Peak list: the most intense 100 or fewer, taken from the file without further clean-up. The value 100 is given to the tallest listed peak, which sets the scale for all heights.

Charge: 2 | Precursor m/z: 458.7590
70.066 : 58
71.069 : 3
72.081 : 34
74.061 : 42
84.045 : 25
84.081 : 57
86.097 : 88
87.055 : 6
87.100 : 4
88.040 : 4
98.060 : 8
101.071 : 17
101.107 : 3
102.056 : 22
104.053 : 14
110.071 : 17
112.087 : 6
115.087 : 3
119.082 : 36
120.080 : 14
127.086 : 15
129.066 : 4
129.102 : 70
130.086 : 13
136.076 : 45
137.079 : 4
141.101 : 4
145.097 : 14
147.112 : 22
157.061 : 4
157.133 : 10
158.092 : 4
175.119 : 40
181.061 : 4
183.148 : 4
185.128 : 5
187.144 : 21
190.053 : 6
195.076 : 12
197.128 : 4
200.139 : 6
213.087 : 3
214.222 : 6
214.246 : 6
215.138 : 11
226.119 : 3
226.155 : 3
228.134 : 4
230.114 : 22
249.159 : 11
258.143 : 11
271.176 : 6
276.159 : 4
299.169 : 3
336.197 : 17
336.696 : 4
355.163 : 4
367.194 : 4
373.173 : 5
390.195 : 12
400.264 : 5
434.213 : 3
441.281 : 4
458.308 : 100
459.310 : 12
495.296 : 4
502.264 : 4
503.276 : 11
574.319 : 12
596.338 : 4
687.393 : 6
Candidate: TQLALNEK
Reliability: very strong
Modifications: none
Theoretical neutral mass: 915.5025 Da
Mass error: +1.0 ppm
Bonds covered: 6 of 7
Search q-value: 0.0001
Residues whose order the peaks leave open: T1-Q2
Fragment annotation: y1 (147.11) | y2 (276.16) | y3 (390.20) | y4 (503.28) | y5 (574.32) | y6 (687.39) | b2 (230.11) | y1-H2O (129.10) | y1-NH3 (130.09) | y2-H2O (258.14) | y3-NH3 (373.17) | b2-NH3 (213.09) | a1 (74.06) | int(ALN) (299.17) | imm(E-H2O) (84.05) | imm(K-NH3) (84.08) | imm(L/I) (86.10) | imm(N) (87.06) | imm(Q) (101.07) | imm(K) (101.11) | imm(E) (102.06) | imm(L/I) 13C (87.10)

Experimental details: In terms of species, the sample is from Dreissena polymorpha. Enzymatic digestion was performed using trypsin. The mass spectrometer used for acquisition was Q Exactive HF.